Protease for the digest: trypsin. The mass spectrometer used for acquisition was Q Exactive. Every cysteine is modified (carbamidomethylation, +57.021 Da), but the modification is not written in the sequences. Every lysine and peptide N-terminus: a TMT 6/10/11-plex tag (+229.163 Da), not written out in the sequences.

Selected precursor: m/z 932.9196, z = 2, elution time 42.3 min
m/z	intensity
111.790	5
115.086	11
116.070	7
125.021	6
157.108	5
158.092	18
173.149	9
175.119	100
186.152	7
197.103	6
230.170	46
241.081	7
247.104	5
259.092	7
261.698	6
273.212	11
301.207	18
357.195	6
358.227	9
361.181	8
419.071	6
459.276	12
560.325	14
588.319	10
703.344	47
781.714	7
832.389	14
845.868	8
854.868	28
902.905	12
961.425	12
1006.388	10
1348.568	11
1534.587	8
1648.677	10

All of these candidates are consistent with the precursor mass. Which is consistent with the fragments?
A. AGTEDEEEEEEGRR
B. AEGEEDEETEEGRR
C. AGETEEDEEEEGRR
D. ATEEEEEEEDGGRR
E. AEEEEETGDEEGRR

A: AGTEDEEEEEEGRR. Matched fragment ions of the b and y series: 10 for A, 4 for B, 7 for C, 3 for D and 4 for E.

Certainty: near certain, 99%
Peak annotations:
175.119 → y1
703.344 → b5
230.170 → tag ion
158.092 → y1-NH3
301.207 → b1
832.389 → b6
560.325 → a4
961.425 → b7
459.276 → b3
273.212 → a1
1348.568 → b10
588.319 → b4
358.227 → b2
845.868 → b13^2
241.081 → internal EE-H2O
259.092 → internal EE
157.108 → y1-H2O